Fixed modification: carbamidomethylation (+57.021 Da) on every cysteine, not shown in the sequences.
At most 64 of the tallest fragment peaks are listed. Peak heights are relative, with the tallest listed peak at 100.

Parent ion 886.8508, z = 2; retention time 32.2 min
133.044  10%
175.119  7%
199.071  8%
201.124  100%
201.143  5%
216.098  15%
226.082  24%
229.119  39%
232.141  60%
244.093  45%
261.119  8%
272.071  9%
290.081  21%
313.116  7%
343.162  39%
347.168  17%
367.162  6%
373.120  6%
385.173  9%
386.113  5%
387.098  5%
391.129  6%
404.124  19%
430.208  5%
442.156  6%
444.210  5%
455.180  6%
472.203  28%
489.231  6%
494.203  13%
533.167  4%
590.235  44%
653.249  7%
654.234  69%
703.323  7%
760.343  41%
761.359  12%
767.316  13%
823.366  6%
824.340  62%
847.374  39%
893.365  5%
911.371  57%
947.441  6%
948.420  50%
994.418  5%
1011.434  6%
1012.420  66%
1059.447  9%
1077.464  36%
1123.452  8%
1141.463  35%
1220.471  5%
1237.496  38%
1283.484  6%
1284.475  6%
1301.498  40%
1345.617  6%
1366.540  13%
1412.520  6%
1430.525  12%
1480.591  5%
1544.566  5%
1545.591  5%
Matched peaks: 175.12 -> y1 +R | 232.14 -> y2 +G | 347.17 -> y3 +N(deam) | 494.20 -> y4 +M(ox) | 654.23 -> y5 +C | 767.32 -> y6 +I | 824.34 -> y7 +G | 911.37 -> y8 +S | 1012.42 -> y9 +T | 1141.46 -> y10 +E | 1301.50 -> y11 +C | 1430.53 -> y12 +E | 1544.57 -> y13 +N | 229.12 -> b2 +DI | 343.16 -> b3 +N | 472.20 -> b4 +E | 430.21 -> y4-CH4SO | 590.24 -> y5-CH4SO | 703.32 -> y6-CH4SO | 760.34 -> y7-CH4SO | 847.37 -> y8-CH4SO | 893.37 -> y8-H2O | 948.42 -> y9-CH4SO | 994.42 -> y9-H2O | 1077.46 -> y10-CH4SO | 1123.45 -> y10-H2O | 1237.50 -> y11-CH4SO | 1283.48 -> y11-H2O | 1284.48 -> y11-NH3 | 1366.54 -> y12-CH4SO | 1412.52 -> y12-H2O | 455.18 -> b4-NH3 | 201.12 -> a2 | 444.21 -> a4 | 216.10 -> NE-CO internal | 226.08 -> NE-H2O internal | 244.09 -> NE internal | 272.07 -> EC-H2O internal | 290.08 -> EC internal | 373.12 -> CET-H2O internal | 386.11 -> NEC-H2O internal | 391.13 -> CET internal | 404.12 -> NEC internal | 533.17 -> NECE internal | 133.04 -> immonium C(cam)
Assignment: DINECETSGICM(ox)N(deam)GR - firm
Molecular formula: C66H109N21O30S3; Mass error: +3.3 ppm; Matched intensity: 90%; Bonds covered: 13 of 14; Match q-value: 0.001; Neutral mass: 1771.687 Da; Residues the ladder does not order: D1-I2

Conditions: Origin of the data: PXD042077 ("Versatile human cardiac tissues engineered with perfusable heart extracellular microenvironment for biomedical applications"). The sample is from Sus scrofa domesticus. Sample details: material: decellularized heart extracellular matrix hydrogel. Cleavage enzyme: trypsin. Note that the data were acquired on Q Exactive HF with HCD fragmentation.